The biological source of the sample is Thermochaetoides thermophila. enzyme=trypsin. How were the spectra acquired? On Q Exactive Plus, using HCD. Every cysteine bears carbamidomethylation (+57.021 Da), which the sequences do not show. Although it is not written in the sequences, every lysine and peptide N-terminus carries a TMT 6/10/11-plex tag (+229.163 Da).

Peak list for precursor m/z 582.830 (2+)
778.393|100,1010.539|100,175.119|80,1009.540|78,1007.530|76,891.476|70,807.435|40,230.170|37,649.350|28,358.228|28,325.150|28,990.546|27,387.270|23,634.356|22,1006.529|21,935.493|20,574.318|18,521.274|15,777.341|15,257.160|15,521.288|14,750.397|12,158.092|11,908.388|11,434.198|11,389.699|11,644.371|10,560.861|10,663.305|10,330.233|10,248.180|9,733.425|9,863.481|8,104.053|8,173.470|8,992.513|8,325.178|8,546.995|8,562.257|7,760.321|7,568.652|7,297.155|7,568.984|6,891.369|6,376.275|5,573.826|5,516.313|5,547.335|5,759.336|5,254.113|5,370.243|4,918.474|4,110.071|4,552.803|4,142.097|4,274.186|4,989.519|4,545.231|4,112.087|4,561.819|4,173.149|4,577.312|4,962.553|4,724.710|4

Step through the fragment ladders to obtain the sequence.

The precursor at m/z 582.830 with charge 2+ has a neutral mass of 1163.645 Da.

With water plus a proton (19.018) as the starting point, the y ladder from the C-terminus reads:
y1 175.119: +156.101 = R
y2 274.186: +99.067 = V
y3 387.270: +113.084 = L/I
y4 516.313: +129.043 = E
y5 644.371: +128.058 = Q
y6 807.435: +163.064 = Y
Step from the last y ion to MH+: 357.22 = Q with the terminal +229.16

Reading the b ions from the N-terminus, with a proton (1.007) as the start:
b1 358.228: +357.221 = Q with the terminal +229.16
b2 521.288: +163.060 = Y
b3 649.350: +128.062 = Q
b4 778.393: +129.043 = E
b5 891.476: +113.083 = L/I
b6 990.546: +99.070 = V
From the final b ion to the whole peptide (MH+ minus water): 156.10 = R

QYQELVR matches; calculated mass 1163.650 Da. The masses do not tell L from I, so that choice is not read from the ladders.

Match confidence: firm, 99%
Peak annotations: b4 at 778.393, y1 at 175.119, b5 at 891.476, y6 at 807.435, intact tag at 230.170, b3 at 649.350, b1 at 358.228, b6 at 990.546, y3 at 387.270, parent-NH3^2+ at 574.318, y2-NH3 at 257.160, b2 at 521.288, a4 at 750.397, y1-NH3 at 158.092, y5 at 644.371, a1 at 330.233, a5 at 863.481, parent-H2O^2+ at 573.826, y4 at 516.313, y3-NH3 at 370.243, y2 at 274.186, imm. R-NH3 at 112.087, a6 at 962.553